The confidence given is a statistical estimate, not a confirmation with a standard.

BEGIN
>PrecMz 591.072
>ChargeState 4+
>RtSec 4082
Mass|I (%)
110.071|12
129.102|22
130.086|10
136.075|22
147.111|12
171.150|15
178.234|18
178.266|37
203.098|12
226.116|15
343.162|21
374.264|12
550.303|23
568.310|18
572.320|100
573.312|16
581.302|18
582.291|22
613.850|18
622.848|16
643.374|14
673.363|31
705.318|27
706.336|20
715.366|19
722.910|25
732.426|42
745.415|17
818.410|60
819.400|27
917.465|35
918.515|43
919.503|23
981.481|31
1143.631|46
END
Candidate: YSKPDGGIVVTTPQSVATADVKK
Confidence: probable
Modifications: none | Theoretical neutral mass: 2360.2587 Da | Cleavages seen: 9 of 22 | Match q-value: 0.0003 | Stretches of unproven order: Y1-G7, P13-Q14, S15-V16, A17-K22
Fragment annotation:
572.320 y11²⁺
818.410 b8
1143.631 y11
918.515 y9
732.426 y7
917.465 b9
673.363 y13²⁺
705.318 b7
722.910 y14²⁺
550.303 b11-H2O²⁺
129.102 y1-H2O
136.075 immonium Y
343.162 internal DGGI
613.850 y12-H2O²⁺
622.848 y12²⁺
226.116 internal PQ
643.374 y6-H2O
147.111 y1
130.086 y1-NH3

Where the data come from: Enzyme: trypsin. The experiment used HCD for fragmentation.